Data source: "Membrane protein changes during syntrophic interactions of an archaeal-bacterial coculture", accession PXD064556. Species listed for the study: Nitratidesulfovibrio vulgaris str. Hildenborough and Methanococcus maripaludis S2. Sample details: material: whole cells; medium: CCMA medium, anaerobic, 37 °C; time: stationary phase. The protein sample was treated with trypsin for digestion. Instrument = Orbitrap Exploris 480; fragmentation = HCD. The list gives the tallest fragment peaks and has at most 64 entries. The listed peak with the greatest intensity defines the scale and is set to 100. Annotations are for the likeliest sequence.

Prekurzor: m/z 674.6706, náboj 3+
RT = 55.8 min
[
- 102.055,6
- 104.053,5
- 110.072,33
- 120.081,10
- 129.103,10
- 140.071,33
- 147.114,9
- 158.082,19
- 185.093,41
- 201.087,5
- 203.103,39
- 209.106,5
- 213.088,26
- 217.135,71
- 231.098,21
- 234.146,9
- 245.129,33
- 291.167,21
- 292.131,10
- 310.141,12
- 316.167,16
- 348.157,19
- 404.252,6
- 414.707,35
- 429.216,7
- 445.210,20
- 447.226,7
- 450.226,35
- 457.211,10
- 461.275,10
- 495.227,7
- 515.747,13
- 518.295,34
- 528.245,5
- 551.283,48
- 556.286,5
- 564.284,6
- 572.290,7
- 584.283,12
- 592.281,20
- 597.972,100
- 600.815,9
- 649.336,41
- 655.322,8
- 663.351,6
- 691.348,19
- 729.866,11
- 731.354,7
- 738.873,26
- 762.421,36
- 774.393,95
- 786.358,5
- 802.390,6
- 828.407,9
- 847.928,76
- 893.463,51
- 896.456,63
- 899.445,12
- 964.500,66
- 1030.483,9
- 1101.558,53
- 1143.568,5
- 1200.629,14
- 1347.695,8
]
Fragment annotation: y1 +K at 147.114, y2 +S at 234.146, y3 +G at 291.167, y4 +L at 404.252, y5 +G at 461.275, y6 +G at 518.295, y7 +M at 649.336, y8 +L at 762.421, y9 +M at 893.463, y10 +A at 964.500, y11 +H at 1101.558, y11²⁺ at 551.283, y12 +V at 1200.629, y12²⁺ at 600.815, y13 +F at 1347.695, y14²⁺ +E at 738.873, y15²⁺ +A at 774.393, y16²⁺ +F at 847.928, y17²⁺ +P at 896.456, y17³⁺ at 597.972, b2 +ET at 231.098, y1-H2O at 129.103, y7-H2O²⁺ at 316.167, y14-H2O²⁺ at 729.866, b2-H2O at 213.088, b3-H2O at 310.141, b4-H2O at 457.211, b5-H2O at 528.245, a1 at 102.055, a2 at 203.103, int AE at 201.087, int HA at 209.106, int PF-CO at 217.135, int PF at 245.129, int FAE at 348.157, int PFAE at 445.210, int AEFV at 447.226, int FAEF at 495.227, int PFAEF at 592.281, int PFAEFV at 691.348, M immonium at 104.053, H immonium at 110.072, F immonium at 120.081
Best match: ETPFAEFVHAMLMGGLGSK
Confidence: very strong, 99%
Elemental formula: C91H140N22O26S2; Calculated monoisotopic mass: 2020.9751 Da; Precursor error: +7.4 ppm; Share of listed intensity explained: 80%; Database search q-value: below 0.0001; From protein: Small ribosomal subunit protein eS1 (rps3ae, Q6LZG0); Protein positions: 157-175; Taxon: Methanococcus maripaludis; Observed mass: 2020.990 Da; Order taken from the database: E1-T2